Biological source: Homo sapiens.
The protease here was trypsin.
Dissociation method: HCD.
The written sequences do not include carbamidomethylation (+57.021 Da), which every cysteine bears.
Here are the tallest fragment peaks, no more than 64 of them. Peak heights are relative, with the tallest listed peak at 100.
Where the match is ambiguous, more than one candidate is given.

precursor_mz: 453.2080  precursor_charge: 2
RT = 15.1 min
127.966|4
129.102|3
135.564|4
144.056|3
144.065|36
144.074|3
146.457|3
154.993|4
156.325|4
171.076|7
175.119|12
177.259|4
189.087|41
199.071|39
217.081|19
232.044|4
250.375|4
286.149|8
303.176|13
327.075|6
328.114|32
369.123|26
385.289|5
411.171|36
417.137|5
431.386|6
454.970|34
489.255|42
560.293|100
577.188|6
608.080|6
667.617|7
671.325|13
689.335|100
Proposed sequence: DTEAWQR
Posterior probability: 0.99
Mods: none
Elemental formula: C38H56N12O14
Mass error: -2.7 ppm
Share of listed intensity explained: 65%
Protein: Endonuclease V (ENDOV, Q8N8Q3)
Measured neutral mass: 904.401 Da
Residues the ladder does not order: D1-T2
Annotated peaks:
mz,ion
689.335,y5+
560.293,y4+
489.255,y3+
189.087,a2+
199.071,b2-H2O+
328.114,b3-H2O+
217.081,b2+
303.176,y2+
671.325,y5-H2O+
175.119,y1+
286.149,y2-NH3+